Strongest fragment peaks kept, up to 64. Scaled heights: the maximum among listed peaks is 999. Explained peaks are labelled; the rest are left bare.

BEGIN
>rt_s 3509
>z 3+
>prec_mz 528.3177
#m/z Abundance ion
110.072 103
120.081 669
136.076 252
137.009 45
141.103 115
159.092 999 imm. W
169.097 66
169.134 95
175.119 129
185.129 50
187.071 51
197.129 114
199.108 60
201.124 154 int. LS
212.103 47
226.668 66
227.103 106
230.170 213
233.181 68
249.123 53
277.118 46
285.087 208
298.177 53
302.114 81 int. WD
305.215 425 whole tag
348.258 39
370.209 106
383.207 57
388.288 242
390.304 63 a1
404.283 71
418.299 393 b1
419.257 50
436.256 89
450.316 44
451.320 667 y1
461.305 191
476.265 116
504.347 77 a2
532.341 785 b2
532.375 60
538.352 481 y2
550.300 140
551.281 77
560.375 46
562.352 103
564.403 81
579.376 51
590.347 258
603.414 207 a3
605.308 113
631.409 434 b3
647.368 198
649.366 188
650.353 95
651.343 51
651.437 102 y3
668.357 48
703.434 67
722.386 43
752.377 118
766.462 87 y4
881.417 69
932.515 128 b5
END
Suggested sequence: (tmtpro)-LNVWDLSK(tmtpro) (99%)
Elemental formula: C61[13C]14H121N13[15N]4O19
Precursor error: -4.0 ppm
Intensity explained: 48%
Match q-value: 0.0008
Precursor neutral mass: 1581.931 Da
Order not fixed by the main ion series: none

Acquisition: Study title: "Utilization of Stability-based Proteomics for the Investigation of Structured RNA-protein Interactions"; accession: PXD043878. In terms of species, the sample is from Homo sapiens. The sample: strain: LNCaP; material: nuclear lysate. Digestion protease: trypsin. The measurements used Orbitrap Exploris 480 as the mass spectrometer and HCD for fragmentation.